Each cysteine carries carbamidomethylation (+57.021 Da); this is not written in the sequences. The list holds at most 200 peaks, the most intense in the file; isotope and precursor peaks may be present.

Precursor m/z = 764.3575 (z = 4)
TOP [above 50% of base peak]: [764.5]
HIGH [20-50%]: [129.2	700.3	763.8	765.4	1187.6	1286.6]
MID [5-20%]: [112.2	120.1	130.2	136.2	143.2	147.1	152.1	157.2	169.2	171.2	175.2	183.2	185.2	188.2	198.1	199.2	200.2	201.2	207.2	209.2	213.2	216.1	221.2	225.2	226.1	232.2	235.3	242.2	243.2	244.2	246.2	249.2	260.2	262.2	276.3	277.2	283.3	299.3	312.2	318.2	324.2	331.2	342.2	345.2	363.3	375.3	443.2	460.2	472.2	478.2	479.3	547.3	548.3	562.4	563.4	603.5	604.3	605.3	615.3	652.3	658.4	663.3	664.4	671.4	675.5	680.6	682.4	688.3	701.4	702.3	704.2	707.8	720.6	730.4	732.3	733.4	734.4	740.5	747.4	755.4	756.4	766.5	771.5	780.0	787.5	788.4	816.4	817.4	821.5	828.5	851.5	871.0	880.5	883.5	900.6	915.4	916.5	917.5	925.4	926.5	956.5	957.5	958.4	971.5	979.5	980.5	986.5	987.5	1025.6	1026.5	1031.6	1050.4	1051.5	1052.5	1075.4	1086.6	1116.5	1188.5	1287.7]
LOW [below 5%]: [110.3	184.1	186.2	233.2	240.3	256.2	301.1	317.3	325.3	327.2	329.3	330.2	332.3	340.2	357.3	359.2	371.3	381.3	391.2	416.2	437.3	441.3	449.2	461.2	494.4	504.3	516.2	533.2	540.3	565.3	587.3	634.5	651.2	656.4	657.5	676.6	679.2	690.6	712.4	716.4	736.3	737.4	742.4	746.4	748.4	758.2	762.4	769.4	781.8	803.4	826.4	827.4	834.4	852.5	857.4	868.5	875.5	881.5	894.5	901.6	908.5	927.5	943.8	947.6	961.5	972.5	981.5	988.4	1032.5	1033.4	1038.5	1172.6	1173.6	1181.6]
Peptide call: NTFETTPDHVLSAYKDNAAVM[+15.9949]EGSEVGR - 99%
Mods: oxidation on M21 | Formula: C129H200N36O48S | Theoretical neutral mass: 3053.4036 Da | Mass error: -0.9 ppm | Bonds covered: 11 of 27 | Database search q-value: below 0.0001 | Order not shown by the fragments: N1-T2, E4-L11, S12-A19, S24-E25
Peak assignments:
immonium F: 120.1
immonium Y: 136.2
y1+: 175.2
a2+: 188.2
b2-H2O+: 198.1
b2+: 216.1
y2+: 232.2
y3+: 331.2
b3-H2O+: 345.2
b3+: 363.3
y5+: 547.3
y6+: 604.3
y6+ isotope: 605.3
y7+: 733.4
y7+ isotope: 734.4
y8+: 880.5
y8+ isotope: 881.5
y17++: 900.6
y9+: 979.5

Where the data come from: Sample: Escherichia coli. Clinical Escherichia coli and Klebsiella pneumoniae isolates were profiled by whole genome sequencing, broth microdilution susceptibility testing and shotgun proteomics to see which antimicrobial resistance proteins can be detected by LC-MS/MS and explain resistance to beta-lactams, aminoglycosides and fluoroquinolones. Protein abundances, including porins, were compared between resistant and susceptible isolates. Experimental condition: material: cell pellet; medium: Mueller-Hinton II broth; time: overnight culture. Enzyme: trypsin. Peptides were fragmented with HCD and the spectra were recorded on Orbitrap Fusion Lumos. The fragment scans are low resolution (about ±0.5 m/z).